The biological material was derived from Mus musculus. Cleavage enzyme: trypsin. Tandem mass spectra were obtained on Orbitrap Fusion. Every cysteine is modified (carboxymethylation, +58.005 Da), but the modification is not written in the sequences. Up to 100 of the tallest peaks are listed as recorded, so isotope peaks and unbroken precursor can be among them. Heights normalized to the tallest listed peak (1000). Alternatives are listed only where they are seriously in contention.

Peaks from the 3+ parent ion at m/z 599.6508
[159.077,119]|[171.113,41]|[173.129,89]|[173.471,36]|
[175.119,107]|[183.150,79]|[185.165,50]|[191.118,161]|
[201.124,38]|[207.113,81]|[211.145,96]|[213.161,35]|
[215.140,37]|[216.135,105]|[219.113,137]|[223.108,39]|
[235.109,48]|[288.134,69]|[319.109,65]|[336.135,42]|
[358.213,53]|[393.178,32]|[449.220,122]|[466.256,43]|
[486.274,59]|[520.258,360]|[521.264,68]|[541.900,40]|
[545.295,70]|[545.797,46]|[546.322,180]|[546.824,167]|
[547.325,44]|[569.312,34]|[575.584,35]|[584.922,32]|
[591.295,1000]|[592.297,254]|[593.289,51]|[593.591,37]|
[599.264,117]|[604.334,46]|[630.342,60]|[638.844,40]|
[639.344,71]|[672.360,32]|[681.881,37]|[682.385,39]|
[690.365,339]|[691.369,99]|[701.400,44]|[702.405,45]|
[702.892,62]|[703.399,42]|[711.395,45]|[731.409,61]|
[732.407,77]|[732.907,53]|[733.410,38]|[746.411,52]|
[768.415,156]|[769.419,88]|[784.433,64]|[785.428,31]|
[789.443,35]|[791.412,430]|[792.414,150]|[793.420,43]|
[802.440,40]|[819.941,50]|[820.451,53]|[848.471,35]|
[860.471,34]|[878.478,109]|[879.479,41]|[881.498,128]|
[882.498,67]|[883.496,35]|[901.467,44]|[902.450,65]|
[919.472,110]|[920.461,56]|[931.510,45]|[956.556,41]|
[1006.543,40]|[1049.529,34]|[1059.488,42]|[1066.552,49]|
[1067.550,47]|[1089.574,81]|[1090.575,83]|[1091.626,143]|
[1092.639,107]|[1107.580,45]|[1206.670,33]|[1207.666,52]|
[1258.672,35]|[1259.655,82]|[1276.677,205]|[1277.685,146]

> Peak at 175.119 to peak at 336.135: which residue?
The spacing comes out at 161.016. That corresponds to cysteine (C) with carboxymethylation, residue mass 161.015.

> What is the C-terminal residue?
Arginine, symbol R.

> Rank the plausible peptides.
ASFSKPLFQTVAAICR
P(correct): 0.99

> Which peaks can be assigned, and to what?
175.12 [y1], 336.14 [y2], 449.22 [y3], 520.26 [y4], 591.30 [y5], 690.37 [y6], 791.41 [y7], 919.47 [y8], 1066.55 [y9], 1276.68 [y11], 638.84 [y11(2+)], 702.89 [y12(2+)], 746.41 [y13(2+)], 819.94 [y14(2+)], 159.08 [b2], 393.18 [b4], 731.41 [b7], 878.48 [b8], 1006.54 [b9], 1107.58 [b10], 1206.67 [b11], 639.34 [b12(2+)], 319.11 [y2-NH3], 901.47 [y8-H2O], 902.45 [y8-NH3], 1258.67 [y11-H2O], 1259.66 [y11-NH3], 288.13 [b3-H2O], 860.47 [b8-H2O], 1089.57 [b10-H2O], 1090.58 [b10-NH3], 545.30 [b10-H2O(2+)], 630.34 [b12-H2O(2+)], 171.11 [internal-VA], 173.13 [internal-TV-CO], 183.15 [internal-PL-CO], 201.12 [internal-TV], 207.11 [internal-SF-CO], 211.15 [internal-PL], 216.14 [internal-SK], 235.11 [internal-SF], 358.21 [internal-PLF], 486.27 [internal-PLFQ], 521.26 [y4+i], 545.80 [b10-H2O(2+)+i], 592.30 [y5+i], 691.37 [y6+i], 703.40 [y12(2+)+i], 792.41 [y7+i], 793.42 [y7+2i], 879.48 [b8+i], 1067.55 [y9+i], 1277.69 [y11+i]

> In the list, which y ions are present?
y1, y2, y3, y4, y5, y6, y7, y8, y9, y11, y12, y13 and y14.

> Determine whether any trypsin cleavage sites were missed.
No missed cleavages.

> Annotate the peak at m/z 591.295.
m/z: 591.295 | Ion: y5 | Description: the last 5 residues (AAICR), charge 1+